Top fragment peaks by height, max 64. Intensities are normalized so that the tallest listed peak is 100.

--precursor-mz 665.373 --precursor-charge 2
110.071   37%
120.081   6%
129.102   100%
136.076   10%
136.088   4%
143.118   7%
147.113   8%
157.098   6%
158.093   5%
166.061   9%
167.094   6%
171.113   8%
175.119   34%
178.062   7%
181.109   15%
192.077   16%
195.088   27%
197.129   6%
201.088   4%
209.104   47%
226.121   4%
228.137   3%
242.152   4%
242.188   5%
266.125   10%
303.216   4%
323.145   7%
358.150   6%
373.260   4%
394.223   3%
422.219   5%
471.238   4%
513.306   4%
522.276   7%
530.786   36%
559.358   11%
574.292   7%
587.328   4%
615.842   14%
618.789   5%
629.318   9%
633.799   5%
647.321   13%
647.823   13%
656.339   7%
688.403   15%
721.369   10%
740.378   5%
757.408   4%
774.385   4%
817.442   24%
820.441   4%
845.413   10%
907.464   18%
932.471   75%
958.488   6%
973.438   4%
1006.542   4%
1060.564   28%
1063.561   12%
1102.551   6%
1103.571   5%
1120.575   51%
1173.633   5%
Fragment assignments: y1 175.119, y3 373.260, y5 559.358, y6 688.403, y7 817.442, y8 932.471, y9 1060.564, y9^2+ 530.786, y10^2+ 587.328, y11^2+ 615.842, b2 157.098, b5 513.306, y1-17 158.093, y9-17^2+ 522.276, a2 129.102, a3 242.188, internal-GI-28 143.118, internal-GI 171.113
Putative peptide: VGIKDEESVVVR
Estimated confidence: very strong
Modifications: none
Order taken from the database: S8-V9
Likely co-fragmented peptide: AHGGVSVFGGVGER/2 at m/z 664.84, with b2 209.104, b3 266.125, b4 323.145, b5 422.219, y6 574.292, y7 721.369, y9 907.464, y11 1063.561, y12 1120.575

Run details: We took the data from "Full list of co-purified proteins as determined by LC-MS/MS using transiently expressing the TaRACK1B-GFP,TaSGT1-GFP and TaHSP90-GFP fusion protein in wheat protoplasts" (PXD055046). The sample material stems from Triticum aestivum. Recorded for this sample: material: protoplasts; genotype: transient expression of TaSGT1-GFP; treatment: bait TaSGT1-GFP; time: 16 h after transfection; extract: immunoprecipitation eluate. Digestion protease: trypsin. Precursors were fragmented using HCD.